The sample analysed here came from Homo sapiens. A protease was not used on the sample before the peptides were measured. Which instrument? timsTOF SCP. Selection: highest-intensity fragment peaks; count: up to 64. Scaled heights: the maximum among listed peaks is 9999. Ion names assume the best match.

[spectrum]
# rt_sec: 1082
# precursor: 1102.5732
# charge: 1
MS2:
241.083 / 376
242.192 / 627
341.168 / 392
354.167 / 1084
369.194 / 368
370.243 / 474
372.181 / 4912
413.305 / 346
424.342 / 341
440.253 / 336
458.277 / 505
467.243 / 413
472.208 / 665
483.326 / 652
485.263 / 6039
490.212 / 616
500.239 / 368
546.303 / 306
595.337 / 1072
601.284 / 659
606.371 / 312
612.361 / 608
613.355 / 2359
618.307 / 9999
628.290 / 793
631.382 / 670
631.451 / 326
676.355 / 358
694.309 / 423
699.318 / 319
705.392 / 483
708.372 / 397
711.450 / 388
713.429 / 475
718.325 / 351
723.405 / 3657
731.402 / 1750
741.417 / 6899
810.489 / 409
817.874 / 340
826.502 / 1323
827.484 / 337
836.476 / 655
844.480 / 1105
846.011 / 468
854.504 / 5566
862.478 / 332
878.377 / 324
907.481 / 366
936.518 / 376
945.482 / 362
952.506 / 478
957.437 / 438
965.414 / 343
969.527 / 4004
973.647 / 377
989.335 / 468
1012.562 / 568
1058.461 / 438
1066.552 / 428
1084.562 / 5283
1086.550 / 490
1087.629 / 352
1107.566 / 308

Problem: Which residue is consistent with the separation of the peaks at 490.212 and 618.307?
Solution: The distance between the peaks is 128.095, which fits the residue mass of lysine (K), 128.095.

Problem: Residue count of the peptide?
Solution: Residues: 9.

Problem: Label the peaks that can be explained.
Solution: y4 (490.212), y5 (618.307), y6 (731.402), y7 (844.480), b3 (372.181), b4 (485.263), b5 (613.355), b6 (741.417), b7 (854.504), b8 (969.527), y4-H2O (472.208), y5-NH3 (601.284), b4-H2O (467.243), b5-H2O (595.337), b6-H2O (723.405), b7-H2O (836.476), b8-NH3 (952.506), a6 (713.429), a7 (826.502), precursor-H2O (1084.562), internal LK (242.192), internal LKQ (370.243), internal LLKQ (483.326)

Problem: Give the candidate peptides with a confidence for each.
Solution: EELLKQLDD
Estimated confidence: 99%
Alternatives: -